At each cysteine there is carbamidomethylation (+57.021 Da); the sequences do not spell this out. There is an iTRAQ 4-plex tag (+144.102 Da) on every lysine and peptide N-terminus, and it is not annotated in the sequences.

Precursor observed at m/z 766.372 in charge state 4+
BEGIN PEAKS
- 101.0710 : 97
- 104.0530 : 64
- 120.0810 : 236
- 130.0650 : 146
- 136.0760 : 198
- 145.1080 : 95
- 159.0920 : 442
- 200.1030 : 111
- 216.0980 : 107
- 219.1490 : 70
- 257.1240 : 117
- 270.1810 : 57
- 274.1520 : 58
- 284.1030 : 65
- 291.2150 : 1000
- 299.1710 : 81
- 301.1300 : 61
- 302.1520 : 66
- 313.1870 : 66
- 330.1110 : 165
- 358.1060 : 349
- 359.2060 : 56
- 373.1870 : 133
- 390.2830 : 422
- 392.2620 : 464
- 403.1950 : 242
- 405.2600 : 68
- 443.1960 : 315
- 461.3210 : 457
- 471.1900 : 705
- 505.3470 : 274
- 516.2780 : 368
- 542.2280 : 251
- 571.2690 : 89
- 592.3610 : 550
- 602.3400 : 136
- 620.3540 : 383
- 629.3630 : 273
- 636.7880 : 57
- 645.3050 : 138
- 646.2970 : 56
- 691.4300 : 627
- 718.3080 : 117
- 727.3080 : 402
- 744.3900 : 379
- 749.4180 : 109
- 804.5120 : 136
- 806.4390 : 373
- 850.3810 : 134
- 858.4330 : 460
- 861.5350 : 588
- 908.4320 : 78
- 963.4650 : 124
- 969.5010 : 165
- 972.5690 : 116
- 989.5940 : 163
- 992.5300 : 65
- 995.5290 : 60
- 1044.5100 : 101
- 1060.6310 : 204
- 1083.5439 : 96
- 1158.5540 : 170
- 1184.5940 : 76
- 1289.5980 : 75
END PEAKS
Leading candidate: EEILDNWNMFVGSQATNYGEDLTK (0.99)
Monoisotopic mass: 3061.4583 Da
Cleavages seen: 17 of 23
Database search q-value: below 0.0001
Organism: Mus musculus
Explained peaks: 101.0710: Imm-Q; 104.0530: Imm-M; 120.0810: Imm-F; 136.0760: Imm-Y; 145.1080: tag ion; 159.0920: Imm-W; 200.1030: internal QA; 216.0980: internal SQ; 274.1520: b1; 291.2150: y1; 301.1300: internal NW; 392.2620: y2; 403.1950: b2; 505.3470: y3; 516.2780: b3; 629.3630: b4; 744.3900: b5; 749.4180: y5; 806.4390: y6; 858.4330: b6; 969.5010: y7; 1044.5100: b7; 1083.5439: y8; 1158.5540: b8; 1184.5940: y9; 1289.5980: b9

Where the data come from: The sample under study is from Mus musculus. The peptides come from proteins digested with trypsin. Note that the instrument was Q Exactive.